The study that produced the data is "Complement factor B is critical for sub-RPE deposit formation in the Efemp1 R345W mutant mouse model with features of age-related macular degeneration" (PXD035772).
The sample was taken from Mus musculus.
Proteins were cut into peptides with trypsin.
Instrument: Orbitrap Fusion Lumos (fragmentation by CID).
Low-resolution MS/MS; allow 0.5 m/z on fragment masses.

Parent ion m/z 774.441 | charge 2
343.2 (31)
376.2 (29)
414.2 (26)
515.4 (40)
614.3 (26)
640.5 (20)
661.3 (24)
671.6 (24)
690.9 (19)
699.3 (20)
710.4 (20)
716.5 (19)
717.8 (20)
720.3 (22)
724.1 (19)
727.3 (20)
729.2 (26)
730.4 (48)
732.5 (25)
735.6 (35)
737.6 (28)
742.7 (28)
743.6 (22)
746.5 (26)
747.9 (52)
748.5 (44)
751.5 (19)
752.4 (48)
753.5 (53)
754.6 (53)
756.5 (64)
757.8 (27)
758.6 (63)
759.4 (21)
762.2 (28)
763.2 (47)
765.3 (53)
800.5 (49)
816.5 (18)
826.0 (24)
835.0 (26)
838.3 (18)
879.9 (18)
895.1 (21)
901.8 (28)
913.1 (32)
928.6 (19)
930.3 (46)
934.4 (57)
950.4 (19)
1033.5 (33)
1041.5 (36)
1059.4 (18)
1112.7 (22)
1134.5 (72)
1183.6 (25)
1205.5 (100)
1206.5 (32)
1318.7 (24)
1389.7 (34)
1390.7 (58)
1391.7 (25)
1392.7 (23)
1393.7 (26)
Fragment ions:
  343.2 b1
  414.2 b2
  515.4 b3
  614.3 b4
  671.6 b5
  748.5 y6
  765.3 precursor-H2O^2
  800.5 b6
  934.4 y8
  1033.5 y9
  1041.5 b8
  1112.7 b9
  1134.5 y10
  1183.6 b10
  1205.5 y11
  1206.5 y11 isotope
Possible peptides:
* [+229.1629]-LATVGELQAAW[+3.9949]R (prob. 0.90)
PTMs: a TMT 6/10/11-plex tag on the N-terminus and oxidation to kynurenine on W11
Elemental formula: C66[13C]4H115N18[15N]O20
Theoretical neutral mass: 1546.8670 Da
Bonds covered: 9 of 11
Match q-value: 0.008
From protein: Versican core protein (Vcan, Q62059)
Precursor neutral mass: 1546.867 Da